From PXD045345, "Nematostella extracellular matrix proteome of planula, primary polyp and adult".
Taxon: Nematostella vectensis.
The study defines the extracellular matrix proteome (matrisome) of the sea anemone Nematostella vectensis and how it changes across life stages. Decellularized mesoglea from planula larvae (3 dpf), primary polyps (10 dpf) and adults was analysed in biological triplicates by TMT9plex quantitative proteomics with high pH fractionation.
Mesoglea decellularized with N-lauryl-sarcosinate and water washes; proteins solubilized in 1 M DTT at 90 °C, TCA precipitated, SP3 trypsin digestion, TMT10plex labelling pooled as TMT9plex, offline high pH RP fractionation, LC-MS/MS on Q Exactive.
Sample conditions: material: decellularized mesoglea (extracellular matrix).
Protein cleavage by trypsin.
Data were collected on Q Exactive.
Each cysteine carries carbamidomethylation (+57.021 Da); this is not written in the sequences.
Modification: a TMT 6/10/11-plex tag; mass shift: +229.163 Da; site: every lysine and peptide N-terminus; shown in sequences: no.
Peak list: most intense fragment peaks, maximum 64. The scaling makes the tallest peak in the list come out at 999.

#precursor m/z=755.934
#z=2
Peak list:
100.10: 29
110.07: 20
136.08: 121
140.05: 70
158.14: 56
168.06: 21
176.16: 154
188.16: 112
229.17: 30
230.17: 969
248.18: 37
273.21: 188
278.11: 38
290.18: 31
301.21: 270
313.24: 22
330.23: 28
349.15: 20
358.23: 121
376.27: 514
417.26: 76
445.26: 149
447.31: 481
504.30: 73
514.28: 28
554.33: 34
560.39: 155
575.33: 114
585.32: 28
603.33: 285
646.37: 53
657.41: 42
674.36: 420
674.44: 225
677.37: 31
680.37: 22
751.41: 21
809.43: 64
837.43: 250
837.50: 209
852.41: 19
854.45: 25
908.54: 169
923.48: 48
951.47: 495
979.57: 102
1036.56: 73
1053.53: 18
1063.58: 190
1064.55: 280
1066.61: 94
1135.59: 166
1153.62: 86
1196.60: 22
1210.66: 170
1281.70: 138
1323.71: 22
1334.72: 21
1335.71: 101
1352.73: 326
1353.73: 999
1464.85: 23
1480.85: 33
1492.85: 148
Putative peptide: AGSSAAYNIAK
Estimated probability: 99%
Modifications: only the fixed ones
Formula: C61[13C]8H113N15[15N]2O20
Calculated mass: 1509.8557 Da
Explained intensity: 69%
Protein match: FERM, RhoGEF and pleckstrin domain-containing protein 2 (NEMVEDRAFT_v1g216385, A7SRN5)
Protein positions: 693-703
Protein's organism: Nematostella vectensis
Precursor neutral mass: 1509.853 Da
Marked peaks:
136.08,Y immonium
230.17,tag ion
273.21,a1
278.11,internal YN
301.21,b1
330.23,a2
349.15,internal AYN
358.23,b2
376.27,y1
417.26,a3
445.26,b3
447.31,y2
514.28,b4-H2O
560.39,y3
575.33,a5
585.32,b5-H2O
603.33,b5
646.37,a6
657.41,y4-NH3
674.36,b6
674.44,y4
809.43,a7
837.43,b7
837.50,y5
908.54,y6
923.48,a8
951.47,b8
979.57,y7
1036.56,a9
1064.55,b9
1066.61,y8
1135.59,b10
1210.66,y10